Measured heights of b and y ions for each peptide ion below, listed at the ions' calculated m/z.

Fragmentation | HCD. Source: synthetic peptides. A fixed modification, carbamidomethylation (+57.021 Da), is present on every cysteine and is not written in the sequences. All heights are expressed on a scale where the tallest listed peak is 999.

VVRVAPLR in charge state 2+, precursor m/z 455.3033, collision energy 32
175.119:999 "y1";
199.144:186 "b2";
263.179:99 "b5^2";
288.203:7 "y2";
311.705:279 "b6^2";
355.245:209 "b3";
356.235:149 "y6^2";
385.256:168 "y3";
405.769:95 "y7^2";
454.314:70 "b4";
456.293:362 "y4";
525.351:544 "b5";
555.361:571 "y5";
622.404:50 "b6";
711.462:16 "y6";
735.488:510 "b7"

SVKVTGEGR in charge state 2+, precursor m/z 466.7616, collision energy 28
175.119:341 "y1";
187.108:93 "b2";
232.140:136 "y2";
315.203:63 "b3";
373.711:999 "y7^2";
414.271:233 "b4";
418.204:152 "y4";
423.246:35 "y8^2";
515.319:34 "b5";
519.252:831 "y5";
618.321:827 "y6";
701.383:29 "b7";
746.416:430 "y7"

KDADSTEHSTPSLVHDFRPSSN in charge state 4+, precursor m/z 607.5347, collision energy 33
133.061:737 "y1";
244.129:148 "b2";
315.166:51 "b3";
404.178:202 "y4";
430.193:85 "b4";
442.691:108 "b8^2";
480.220:999 "y8^2";
486.207:66 "b9^2";
529.754:102 "y9^2";
536.731:67 "b10^2";
560.279:89 "y5";
560.941:181 "y15^3";
574.264:50 "b16^3";
586.296:80 "y10^2";
628.773:165 "b12^2";
666.649:67 "y18^3";
678.339:471 "y12^2";
685.315:190 "b13^2";
704.991:97 "y19^3";
707.347:712 "y6";
728.670:233 "y20^3";
728.863:112 "y13^2";
734.849:90 "b14^2";
747.316:266 "b7";
767.012:360 "y21^3";
772.379:359 "y14^2";
822.374:709 "y7";
840.908:148 "y15^2";
959.433:643 "y8";
1058.501:160 "y9";
1355.670:64 "y12"

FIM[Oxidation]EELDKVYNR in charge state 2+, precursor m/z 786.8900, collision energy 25
175.119:89 "y1";
261.160:148 "b2";
289.162:89 "y2";
408.195:206 "b3";
452.225:290 "y3";
518.775:25 "y8^2";
537.238:93 "b4";
551.294:185 "y4";
583.296:28 "y9^2";
656.814:999 "y10^2";
666.280:148 "b5";
679.389:386 "y5";
713.356:217 "y11^2";
779.364:123 "b6";
794.416:272 "y6";
894.391:119 "b7";
907.500:228 "y7";
1022.486:32 "b8";
1036.542:163 "y8";
1121.555:100 "b9";
1165.585:204 "y9";
1284.618:24 "b10";
1312.620:158 "y10";
1398.661:24 "b11"

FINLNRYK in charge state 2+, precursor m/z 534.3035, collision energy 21
147.113:77 "y1";
261.160:375 "b2";
310.176:30 "y2";
375.203:234 "b3";
404.227:508 "y6^2";
460.769:198 "y7^2";
488.287:55 "b4";
580.320:195 "y4";
693.404:195 "y5";
758.431:48 "b6";
807.447:999 "y6";
920.531:32 "y7";
921.494:110 "b7"

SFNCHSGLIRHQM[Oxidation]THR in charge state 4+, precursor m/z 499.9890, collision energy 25
175.119:44 "y1";
207.116:511 "y3^2";
235.108:122 "b2";
491.243:79 "y7^2";
496.925:79 "y12^3";
547.785:15 "y8^2";
550.268:112 "y13^3";
588.283:999 "y14^3";
632.838:60 "y10^2";
637.306:166 "y15^3";
676.354:80 "y11^2";
744.884:39 "y12^2"

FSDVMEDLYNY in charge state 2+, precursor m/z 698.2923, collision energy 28
182.081:999 "y1";
235.108:125 "b2";
296.124:565 "y2";
350.135:266 "b3";
449.203:154 "b4";
459.187:125 "y3";
580.244:105 "b5";
709.286:122 "b6";
824.313:339 "b7";
937.397:414 "b8";
1100.460:119 "b9"

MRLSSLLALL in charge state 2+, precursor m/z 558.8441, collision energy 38
132.102:194 "y1";
245.186:222 "y2";
288.149:32 "b2";
288.152:32 "b5^2";
344.694:15 "b6^2";
401.233:31 "b3";
401.236:31 "b7^2";
488.265:20 "b4";
575.297:96 "b5";
688.381:658 "b6";
801.465:666 "b7";
872.502:999 "b8";
985.586:79 "b9"

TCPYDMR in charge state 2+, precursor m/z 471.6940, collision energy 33
175.119:71 "y1";
262.086:165 "b2";
306.159:625 "y2";
341.155:129 "y5^2";
421.186:69 "y3";
584.250:94 "y4";
681.302:999 "y5";
841.333:11 "y6"

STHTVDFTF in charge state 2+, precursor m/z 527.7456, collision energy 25
166.086:999 "y1";
267.134:338 "y2";
326.146:24 "b3";
394.682:40 "b7^2";
414.202:15 "y3";
427.194:95 "b4";
445.206:196 "b8^2";
526.262:73 "b5";
641.289:221 "b6";
788.357:494 "b7";
889.405:570 "b8"

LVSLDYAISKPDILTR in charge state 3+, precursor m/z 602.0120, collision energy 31
175.119:125 "y1";
213.160:303 "b2";
300.192:42 "b3";
389.251:32 "y3";
502.335:78 "y4";
521.816:58 "y9^2";
557.335:108 "y10^2";
638.867:132 "y11^2";
691.366:84 "b6";
696.380:221 "y12^2";
714.414:276 "y6";
752.922:122 "y13^2";
796.438:999 "y14^2";
842.509:69 "y7";
845.972:138 "y15^2";
929.541:305 "y8";
1042.625:52 "y9";
1113.663:63 "y10"

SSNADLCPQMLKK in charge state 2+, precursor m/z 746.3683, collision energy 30
147.113:405 "y1";
175.071:75 "b2";
275.208:136 "y2";
289.114:139 "b3";
388.292:102 "y3";
475.178:229 "b5";
588.262:118 "b6";
659.336:143 "y11^2";
744.444:999 "y6";
904.474:783 "y7";
1017.558:521 "y8";
1104.445:101 "b10";
1132.585:460 "y9";
1203.622:291 "y10"

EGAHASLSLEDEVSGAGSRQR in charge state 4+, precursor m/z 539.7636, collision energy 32
175.119:52 "y1";
302.170:8 "y5^2";
303.178:17 "y2";
306.502:11 "y9^3";
337.688:14 "y6^2";
366.199:120 "y7^2";
377.180:16 "b8^2";
395.167:18 "b4";
409.715:551 "y8^2";
459.249:423 "y9^2";
466.204:47 "b5";
498.243:23 "b10^2";
523.771:402 "y10^2";
553.237:44 "b6";
555.757:14 "b11^2";
581.284:999 "y11^2";
633.649:17 "y18^3";
645.805:664 "y12^2";
657.328:21 "y19^3";
666.321:79 "b7";
676.335:16 "y20^3";
702.347:126 "y13^2";
745.863:70 "y14^2";
753.353:220 "b8";
802.405:21 "y15^2";
866.437:65 "b9";
995.479:20 "b10";
1110.506:19 "b11"

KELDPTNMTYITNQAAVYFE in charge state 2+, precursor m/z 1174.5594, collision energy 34
148.060:115 "y1";
258.145:38 "b2";
295.129:999 "y2";
371.229:115 "b3";
458.192:244 "y3";
486.256:634 "b4";
597.279:91 "b10^2";
628.298:37 "y5";
653.821:86 "b11^2";
684.356:112 "b6";
699.335:26 "y6";
704.345:156 "b12^2";
761.366:117 "b13^2";
798.399:113 "b7";
825.396:412 "b14^2";
860.914:623 "b15^2";
896.433:152 "b16^2";
929.440:203 "b8";
945.967:46 "b17^2";
1030.487:207 "b9";
1193.551:241 "b10";
1306.635:307 "b11";
1407.682:58 "b12"